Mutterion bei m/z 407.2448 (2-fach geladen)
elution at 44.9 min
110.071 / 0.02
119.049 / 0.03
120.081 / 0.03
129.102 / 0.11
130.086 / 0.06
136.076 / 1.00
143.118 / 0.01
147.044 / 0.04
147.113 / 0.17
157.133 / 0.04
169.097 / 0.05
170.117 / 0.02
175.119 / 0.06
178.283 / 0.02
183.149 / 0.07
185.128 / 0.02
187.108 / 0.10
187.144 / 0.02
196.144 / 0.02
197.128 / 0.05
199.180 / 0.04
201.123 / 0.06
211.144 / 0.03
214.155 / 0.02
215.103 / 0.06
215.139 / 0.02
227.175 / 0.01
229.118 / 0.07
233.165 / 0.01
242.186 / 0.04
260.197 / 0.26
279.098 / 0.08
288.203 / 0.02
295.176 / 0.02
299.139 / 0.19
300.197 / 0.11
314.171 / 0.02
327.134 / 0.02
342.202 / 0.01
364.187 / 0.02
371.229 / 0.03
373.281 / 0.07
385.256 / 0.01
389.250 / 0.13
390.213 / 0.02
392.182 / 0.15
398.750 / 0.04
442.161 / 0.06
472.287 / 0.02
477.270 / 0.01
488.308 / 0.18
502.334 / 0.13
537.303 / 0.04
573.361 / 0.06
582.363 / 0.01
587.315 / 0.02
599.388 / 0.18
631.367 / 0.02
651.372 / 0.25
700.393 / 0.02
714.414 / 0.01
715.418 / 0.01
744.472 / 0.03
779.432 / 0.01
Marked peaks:
y1 175.119
y2 288.203
y3 389.250
y4 502.334
y5 599.388
y5²⁺ 300.197
y6 714.414
b2 215.103
y5-NH3 582.363
a2 187.108
Peptide: VDPLTLR
Est. probability: 99%
Other candidates: none found
Elemental formula: C36H64N10O11 | Calculated monoisotopic mass: 812.4756 Da | Error: -0.7 ppm | Bonds covered: 6 of 6 | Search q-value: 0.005 | Protein's organism: Homo sapiens | Precursor neutral mass: 812.475 Da

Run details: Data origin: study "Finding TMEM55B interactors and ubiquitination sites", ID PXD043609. Derived from Homo sapiens. The sample: strain: U2OS; material: cells; genotype: overexpression of TMEM55B-GFP; extract: GFP immunoprecipitation, gel bands. Enzyme: trypsin. Mass spectrometer Orbitrap Fusion Lumos, fragmentation HCD.